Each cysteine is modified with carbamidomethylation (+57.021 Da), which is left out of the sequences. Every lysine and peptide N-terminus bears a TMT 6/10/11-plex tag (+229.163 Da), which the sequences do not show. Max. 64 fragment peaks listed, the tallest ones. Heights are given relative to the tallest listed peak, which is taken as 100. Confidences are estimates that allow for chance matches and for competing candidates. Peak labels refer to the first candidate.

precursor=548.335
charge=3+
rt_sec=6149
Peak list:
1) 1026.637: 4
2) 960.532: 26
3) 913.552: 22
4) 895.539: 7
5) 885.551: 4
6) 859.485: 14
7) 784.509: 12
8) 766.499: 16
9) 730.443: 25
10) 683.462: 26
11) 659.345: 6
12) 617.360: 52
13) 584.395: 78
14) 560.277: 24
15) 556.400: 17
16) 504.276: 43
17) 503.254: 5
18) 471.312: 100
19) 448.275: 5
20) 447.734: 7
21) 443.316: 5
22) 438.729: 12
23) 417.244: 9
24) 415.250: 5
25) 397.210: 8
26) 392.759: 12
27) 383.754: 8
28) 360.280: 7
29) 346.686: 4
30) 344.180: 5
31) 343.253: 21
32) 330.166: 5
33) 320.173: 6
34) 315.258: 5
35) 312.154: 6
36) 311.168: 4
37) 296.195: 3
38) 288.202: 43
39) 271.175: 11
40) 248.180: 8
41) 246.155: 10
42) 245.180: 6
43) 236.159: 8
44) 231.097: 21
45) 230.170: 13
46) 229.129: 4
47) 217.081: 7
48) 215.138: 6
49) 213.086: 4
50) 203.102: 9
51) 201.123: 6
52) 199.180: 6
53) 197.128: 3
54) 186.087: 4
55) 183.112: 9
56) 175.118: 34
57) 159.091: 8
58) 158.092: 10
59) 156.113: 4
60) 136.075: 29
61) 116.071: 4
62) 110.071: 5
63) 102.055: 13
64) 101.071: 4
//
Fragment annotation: {"175.12": "y_1", "288.20": "y_2", "417.24": "y_3", "504.28": "y_4", "617.36": "y_5", "730.44": "y_6", "859.49": "y_7", "960.53": "y_8", "343.25": "b_1", "471.31": "b_2", "584.40": "b_3", "683.46": "b_4", "784.51": "b_5", "913.55": "b_6", "1026.64": "b_7", "158.09": "y_1-NH3", "271.18": "y_2-NH3", "766.50": "b_5-H2O", "895.54": "b_6-H2O", "315.26": "a_1", "443.32": "a_2", "556.40": "a_3", "183.11": "internal VT-H2O", "201.12": "internal VT", "203.10": "internal TE-CO", "213.09": "internal TE-H2O", "217.08": "internal SE", "231.10": "internal TE", "312.15": "internal VTE-H2O", "330.17": "internal VTE", "344.18": "internal TEI", "101.07": "Q immonium", "102.06": "E immonium", "230.17": "intact tag"}
Proposed sequence: IQIVTEIISEIR - 0.99
Calculated mass: 1641.9868 Da
Bond coverage: 11 of 11
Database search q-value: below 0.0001
Protein's organism: Mus musculus
Residues the ladder does not order: none

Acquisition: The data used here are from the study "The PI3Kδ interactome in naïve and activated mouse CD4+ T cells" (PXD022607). The biological source of the sample is Mus musculus. Experimental condition: material: CD4+ T cell blasts; extract: streptavidin affinity purification; mixed: p110δ-AviTag vs control pull-down, unstimulated vs TCR-stimulated. Digestion was done with trypsin. Note that the data were acquired on Q Exactive Plus with HCD fragmentation.